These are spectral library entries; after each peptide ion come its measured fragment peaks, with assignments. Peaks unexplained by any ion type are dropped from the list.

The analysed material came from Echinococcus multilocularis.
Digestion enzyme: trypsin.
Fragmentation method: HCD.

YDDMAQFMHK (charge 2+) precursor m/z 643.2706
101.071(11) [immonium Q], 104.053(6) [immonium M],
110.072(20) [immonium H], 120.081(6) [immonium F],
129.103(23) [y1-H2O], 130.087(9) [y1-NH3],
136.076(100) [immonium Y], 147.113(13) [y1],
200.103(3) [internal-AQ], 219.080(4) [internal-DM-CO],
231.061(4) [internal-DD], 247.075(3) [internal-DM],
251.103(15) [a2], 266.161(14) [y2-H2O],
269.106(7) [internal-MH], 279.097(16) [b2],
284.171(20) [y2], 347.174(3) [internal-AQF],
362.102(4) [internal-DDM], 394.124(32) [b3],
415.213(9) [y3], 562.282(9) [y4],
673.315(5) [y5-NH3], 690.340(6) [y5],
761.376(17) [y6], 892.416(6) [y7],
1007.443(8) [y8], 1122.474(7) [y9]
Estimated confidence: 99%